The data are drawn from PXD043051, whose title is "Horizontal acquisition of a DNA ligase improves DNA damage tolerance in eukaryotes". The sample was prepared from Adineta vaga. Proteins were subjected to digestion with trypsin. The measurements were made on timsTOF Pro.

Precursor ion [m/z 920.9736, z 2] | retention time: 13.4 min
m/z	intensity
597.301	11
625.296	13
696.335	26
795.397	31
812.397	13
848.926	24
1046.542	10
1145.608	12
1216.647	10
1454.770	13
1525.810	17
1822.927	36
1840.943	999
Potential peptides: {"VSEATHAVTGEANKEVAK": "good"}
Modifications: none | Formula: C77H129N23O29 | Error: -0.0 ppm
Matched peaks:
597.301	11	a6+
625.296	13	b6+
696.335	26	b7+
795.397	31	b8+
812.397	13	b16++
848.926	24	?
1046.542	10	y10+
1145.608	12	y11+
1216.647	10	y12+
1454.770	13	y14+
1525.810	17	y15+
1822.927	36	?
1840.943	999	prec+